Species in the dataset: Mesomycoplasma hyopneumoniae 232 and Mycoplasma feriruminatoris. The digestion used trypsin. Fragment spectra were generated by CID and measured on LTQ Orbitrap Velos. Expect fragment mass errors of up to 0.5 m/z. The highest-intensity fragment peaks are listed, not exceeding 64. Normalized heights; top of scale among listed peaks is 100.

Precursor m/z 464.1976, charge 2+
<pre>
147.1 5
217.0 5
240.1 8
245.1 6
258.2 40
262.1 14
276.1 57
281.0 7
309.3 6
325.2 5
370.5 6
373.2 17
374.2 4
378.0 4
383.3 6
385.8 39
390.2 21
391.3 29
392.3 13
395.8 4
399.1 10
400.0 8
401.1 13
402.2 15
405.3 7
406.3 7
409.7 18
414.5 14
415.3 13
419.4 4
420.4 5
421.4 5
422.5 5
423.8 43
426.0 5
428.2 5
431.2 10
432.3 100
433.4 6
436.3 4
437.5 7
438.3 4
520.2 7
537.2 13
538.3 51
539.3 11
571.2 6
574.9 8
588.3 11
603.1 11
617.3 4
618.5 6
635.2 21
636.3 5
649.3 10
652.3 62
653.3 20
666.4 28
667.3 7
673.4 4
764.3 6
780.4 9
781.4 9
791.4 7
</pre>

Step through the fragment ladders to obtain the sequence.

Precursor (2+) at m/z 464.1976: neutral mass 926.381 Da.

Beginning at water plus a proton (19.018), read the y ions from the C-terminus:
y1 147.1: +128.1 = K/Q
y2 276.1: +129.0 = E
y3 391.3: +115.2 = D
y4 538.3: +147.0 = F
y5 666.4: +128.1 = K/Q
y6 780.4: +114.0 = N
What is left from the last y ion to MH+: 147.0 = a gap consistent with F, or M(+15.99)

Reading the b ions from the N-terminus, with a proton (1.007) as the start:
b2 262.1: +261.1 = possibly C(+57.02) + T, or F + N, or M(+15.99) + N
b3 390.2: +128.1 = K/Q
b4 537.2: +147.0 = F
b5 652.3: +115.1 = D
b6 781.4: +129.1 = E
Subtract the last b ion from the whole peptide (MH+, less water): 128.0 = K/Q

From these steps alone: <147.0>N(K/Q)FDE(K/Q).

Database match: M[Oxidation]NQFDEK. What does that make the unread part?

147.0 Da is M[Oxidation], whose residues add up to 147.035.
The whole peptide comes to 926.380 Da, against 926.381 measured.

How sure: 99%
Peak annotations: 147.1: y1; 245.1: b2-NH3; 258.2: y2-H2O; 262.1: b2; 276.1: y2; 373.2: y3-H2O or b3-NH3; 390.2: b3; 391.3: y3; 537.2: b4; 538.3: y4; 539.3: y4 M+1; 635.2: b5-NH3; 636.3: b5-NH3 M+1; 649.3: y5-NH3; 652.3: b5; 653.3: b5 M+1; 666.4: y5; 667.3: y5 M+1; 764.3: b6-NH3; 780.4: y6; 781.4: b6